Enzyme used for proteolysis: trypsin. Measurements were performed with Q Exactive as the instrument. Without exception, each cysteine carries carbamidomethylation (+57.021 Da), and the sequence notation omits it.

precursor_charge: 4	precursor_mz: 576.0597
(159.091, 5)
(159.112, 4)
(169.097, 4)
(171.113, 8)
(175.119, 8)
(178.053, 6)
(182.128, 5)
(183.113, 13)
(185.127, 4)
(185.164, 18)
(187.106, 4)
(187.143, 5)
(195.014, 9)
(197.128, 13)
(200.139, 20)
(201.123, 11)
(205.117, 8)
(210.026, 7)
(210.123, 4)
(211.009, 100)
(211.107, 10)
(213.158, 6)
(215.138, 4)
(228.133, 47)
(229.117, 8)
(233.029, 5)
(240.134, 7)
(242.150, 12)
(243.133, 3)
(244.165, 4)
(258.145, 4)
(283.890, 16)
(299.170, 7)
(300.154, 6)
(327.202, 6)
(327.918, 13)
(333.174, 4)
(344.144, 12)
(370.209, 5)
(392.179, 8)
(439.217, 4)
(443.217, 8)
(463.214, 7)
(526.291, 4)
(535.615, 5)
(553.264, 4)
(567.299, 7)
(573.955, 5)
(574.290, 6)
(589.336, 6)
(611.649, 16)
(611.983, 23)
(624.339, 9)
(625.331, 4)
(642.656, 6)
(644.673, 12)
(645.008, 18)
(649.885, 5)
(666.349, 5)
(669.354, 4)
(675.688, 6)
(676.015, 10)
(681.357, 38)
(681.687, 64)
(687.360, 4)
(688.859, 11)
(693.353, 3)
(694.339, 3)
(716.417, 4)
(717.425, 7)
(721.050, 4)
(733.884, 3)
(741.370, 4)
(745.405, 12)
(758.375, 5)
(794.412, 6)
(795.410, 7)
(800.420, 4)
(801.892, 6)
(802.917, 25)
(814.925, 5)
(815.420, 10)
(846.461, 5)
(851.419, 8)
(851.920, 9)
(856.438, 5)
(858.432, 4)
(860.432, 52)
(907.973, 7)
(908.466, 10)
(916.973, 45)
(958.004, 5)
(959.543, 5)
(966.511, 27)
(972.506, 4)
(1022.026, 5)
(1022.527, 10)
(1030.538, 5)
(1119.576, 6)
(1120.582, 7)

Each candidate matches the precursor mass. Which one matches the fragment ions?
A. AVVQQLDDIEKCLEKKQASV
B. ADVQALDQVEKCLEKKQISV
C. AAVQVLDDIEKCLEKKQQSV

C; AAVQVLDDIEKCLEKKQQSV.

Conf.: firm, 99%
Identified fragments:
187.106	y_2-H2O
205.117	y_2
242.150	b_3
299.170	internal AVQ
327.202	internal VQV
333.174	y_3
344.144	internal LDD
370.209	b_4
443.217	y_4-H2O
535.615	y_13 3+
573.955	y_14 3+
574.290	y_14 3+ iso1
589.336	y_5
611.649	y_15 3+
611.983	y_15 3+ iso1
624.339	y_10 2+
644.673	y_16 3+
645.008	y_16 3+ iso1
687.360	y_17 3+
688.859	y_11 2+
717.425	y_6
745.405	y_12 2+
794.412	b_8-H2O
802.917	y_13 2+
846.461	y_7
851.419	y_14-H2O 2+
851.920	y_14-NH3 2+
860.432	y_14 2+
907.973	y_15-H2O 2+
908.466	b_9-NH3
916.973	y_15 2+
958.004	y_16-NH3 2+
959.543	y_8
966.511	y_16 2+
1022.026	y_17-NH3 2+
1022.527	y_17-NH3 2+ iso1
1030.538	y_17 2+
1119.576	y_9
1120.582	y_9 iso1